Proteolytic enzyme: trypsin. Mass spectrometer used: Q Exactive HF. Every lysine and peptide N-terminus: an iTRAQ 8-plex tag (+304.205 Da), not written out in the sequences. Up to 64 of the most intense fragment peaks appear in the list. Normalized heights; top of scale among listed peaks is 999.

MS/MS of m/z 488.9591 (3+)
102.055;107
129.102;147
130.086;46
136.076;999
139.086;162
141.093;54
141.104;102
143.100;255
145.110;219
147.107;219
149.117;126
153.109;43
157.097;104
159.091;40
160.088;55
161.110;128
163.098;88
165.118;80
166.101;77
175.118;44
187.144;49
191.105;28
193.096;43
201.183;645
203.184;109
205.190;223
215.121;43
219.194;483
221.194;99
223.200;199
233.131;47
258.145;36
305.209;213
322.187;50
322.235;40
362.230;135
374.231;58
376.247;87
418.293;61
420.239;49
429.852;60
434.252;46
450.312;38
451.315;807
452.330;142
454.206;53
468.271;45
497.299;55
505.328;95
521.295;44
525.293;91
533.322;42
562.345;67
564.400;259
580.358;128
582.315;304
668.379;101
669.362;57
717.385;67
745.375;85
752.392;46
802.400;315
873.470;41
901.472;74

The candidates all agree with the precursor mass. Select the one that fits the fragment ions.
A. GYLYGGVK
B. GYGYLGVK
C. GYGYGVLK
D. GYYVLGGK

C, GYGYGVLK. Matched b and y ions per candidate: 3 for A, 5 for B, 8 for C and 3 for D.

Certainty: near certain, 99%
Explained peaks: imm(Y) at 136.08, cleaved tag at 305.21, b1 at 362.23, y1 at 451.32, a2 at 497.30, b2 at 525.29, y2 at 564.40, b3 at 582.32, a4 at 717.39, b4 at 745.38, b5 at 802.40, a6 at 873.47, b6 at 901.47